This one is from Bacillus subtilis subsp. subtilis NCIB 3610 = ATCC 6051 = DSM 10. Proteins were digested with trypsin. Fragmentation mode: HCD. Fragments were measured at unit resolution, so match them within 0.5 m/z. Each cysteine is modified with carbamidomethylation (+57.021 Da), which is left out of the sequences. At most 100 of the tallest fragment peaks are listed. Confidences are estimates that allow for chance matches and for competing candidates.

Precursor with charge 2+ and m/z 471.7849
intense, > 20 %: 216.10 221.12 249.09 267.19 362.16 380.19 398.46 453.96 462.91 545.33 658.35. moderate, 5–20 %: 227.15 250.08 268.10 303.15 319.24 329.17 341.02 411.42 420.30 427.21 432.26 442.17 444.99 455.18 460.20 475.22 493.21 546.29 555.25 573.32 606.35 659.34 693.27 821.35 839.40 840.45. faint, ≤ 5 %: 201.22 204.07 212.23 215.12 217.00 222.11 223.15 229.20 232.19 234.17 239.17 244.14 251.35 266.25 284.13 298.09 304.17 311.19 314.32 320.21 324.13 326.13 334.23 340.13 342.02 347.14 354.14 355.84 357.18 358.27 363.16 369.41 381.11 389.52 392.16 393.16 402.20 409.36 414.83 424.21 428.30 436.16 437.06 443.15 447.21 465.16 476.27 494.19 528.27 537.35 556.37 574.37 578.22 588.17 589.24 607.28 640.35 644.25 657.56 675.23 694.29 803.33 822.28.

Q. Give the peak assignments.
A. 204.07 -> y2 | 267.19 -> b3-H2O | 303.15 -> y3 | 380.19 -> b4-H2O | 398.46 -> b4 | 432.26 -> y4 | 462.91 -> p-H2O(2+) | 493.21 -> b5-H2O | 545.33 -> y5 | 546.29 -> y5 isotope | 658.35 -> y6 | 659.34 -> y6 isotope

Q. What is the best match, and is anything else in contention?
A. NIGLLEVGK
Certainty: near certain
Other possibilities: nothing close